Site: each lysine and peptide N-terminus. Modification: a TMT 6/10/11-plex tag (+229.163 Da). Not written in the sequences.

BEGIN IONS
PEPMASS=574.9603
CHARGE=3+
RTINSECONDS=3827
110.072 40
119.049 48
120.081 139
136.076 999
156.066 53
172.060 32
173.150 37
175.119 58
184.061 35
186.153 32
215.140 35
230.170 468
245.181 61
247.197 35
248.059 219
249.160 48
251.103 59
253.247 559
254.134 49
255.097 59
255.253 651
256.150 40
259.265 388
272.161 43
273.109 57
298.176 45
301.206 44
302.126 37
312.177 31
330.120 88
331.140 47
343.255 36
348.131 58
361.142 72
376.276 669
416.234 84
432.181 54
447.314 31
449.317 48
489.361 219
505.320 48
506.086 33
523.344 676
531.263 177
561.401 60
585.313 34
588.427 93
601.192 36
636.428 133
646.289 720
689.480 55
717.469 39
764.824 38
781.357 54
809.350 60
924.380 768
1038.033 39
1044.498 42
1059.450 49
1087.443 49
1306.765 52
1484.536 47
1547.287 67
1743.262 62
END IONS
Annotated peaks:
376.28: y_1
523.34: y_2
636.43: y_3
301.21: b_1
416.23: b_2
531.26: b_3
646.29: b_4
809.35: b_5
924.38: b_6
1087.44: b_7
781.36: a_5
1059.45: a_7
120.08: imm. F
136.08: imm. Y
230.17: whole tag
Sequence: ADDDYDYLFK (99%)
PTMs: only the fixed ones
Formula: C74[13C]8H117N13[15N]2O25
Precursor mass error: +2.1 ppm
Matched intensity: 55%
Cleavages seen: 9 of 9

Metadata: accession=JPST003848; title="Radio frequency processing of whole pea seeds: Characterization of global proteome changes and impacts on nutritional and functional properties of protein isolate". The sample derives from Lathyrus oleraceus subsp. oleraceus. Recorded for this sample: material: seed protein isolate. Peptides were produced with trypsin as the protease. MS/MS acquired on Q Exactive.